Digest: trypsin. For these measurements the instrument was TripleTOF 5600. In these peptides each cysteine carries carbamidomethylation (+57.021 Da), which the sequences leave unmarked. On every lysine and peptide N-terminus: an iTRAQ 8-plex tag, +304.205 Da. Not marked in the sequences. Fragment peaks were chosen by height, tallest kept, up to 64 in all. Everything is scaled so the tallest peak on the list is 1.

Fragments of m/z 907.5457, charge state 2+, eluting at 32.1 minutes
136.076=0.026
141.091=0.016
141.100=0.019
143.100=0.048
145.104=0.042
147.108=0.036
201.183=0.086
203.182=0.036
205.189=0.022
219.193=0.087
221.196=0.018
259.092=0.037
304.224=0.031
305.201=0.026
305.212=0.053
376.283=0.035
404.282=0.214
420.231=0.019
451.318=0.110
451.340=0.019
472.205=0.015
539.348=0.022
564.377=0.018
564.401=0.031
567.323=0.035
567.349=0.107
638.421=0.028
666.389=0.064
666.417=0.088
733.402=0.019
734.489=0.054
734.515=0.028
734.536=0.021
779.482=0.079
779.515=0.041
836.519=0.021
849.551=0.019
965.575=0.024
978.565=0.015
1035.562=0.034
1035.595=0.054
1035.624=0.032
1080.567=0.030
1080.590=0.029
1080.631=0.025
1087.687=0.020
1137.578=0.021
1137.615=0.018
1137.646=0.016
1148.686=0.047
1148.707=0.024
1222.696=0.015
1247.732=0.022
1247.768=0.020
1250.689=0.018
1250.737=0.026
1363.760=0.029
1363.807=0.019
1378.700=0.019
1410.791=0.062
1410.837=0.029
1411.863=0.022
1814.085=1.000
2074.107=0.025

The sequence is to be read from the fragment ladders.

The neutral mass of the precursor (m/z 907.5457, 2+) is 1813.077 Da.

The y-ion series, read from the C-terminus, with a start of 19.018 (water plus a proton):
y1 451.318: +432.300 = K(+304.21)
y2 564.401: +113.083 = L/I
y4 734.515: +170.114 = a gap that could be A + V, or G + L/I
y5 849.551: +115.036 = D
y? 1148.686: +299.135 = an unread stretch
y? 1247.768: +99.082 = V
y? 1410.837: +163.069 = Y
The whole peptide (MH+) lies 403.25 above the last y ion, matching V with the terminal +304.21

Beginning at a proton (1.007), read the b ions from the N-terminus:
b1 404.282: +403.275 = V with the terminal +304.21
b2 567.349: +163.067 = Y
b3 666.417: +99.068 = V
b4 779.482: +113.065 = L/I
b5 836.519: +57.037 = G
b6 965.575: +129.056 = E
b7 1080.590: +115.015 = D
b8 1137.615: +57.025 = G
b9 1250.689: +113.074 = L/I
b10 1363.760: +113.071 = L/I
Whole peptide (MH+, less water) minus the last b ion: 432.31 = K(+304.21)

It matches VYVIGEDGILK, which is 1813.081 Da by calculation. These steps cannot tell L from I.

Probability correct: 99%
Annotation: 136.076 Imm-Y | 305.212 cleaved tag | 376.283 a1+ | 404.282 b1+ | 451.318 y1+ | 539.348 a2+ | 564.401 y2+ | 567.349 b2+ | 638.421 a3+ | 666.417 b3+ | 734.515 y4+ | 779.482 b4+ | 836.519 b5+ | 849.551 y5+ | 965.575 b6+ | 978.565 y6+ | 1035.595 y7+ | 1080.590 b7+ | 1137.615 b8+ | 1148.686 y8+ | 1222.696 a9+ | 1247.768 y9+ | 1250.689 b9+ | 1363.760 b10+ | 1410.837 y10+ | 1814.085 parent+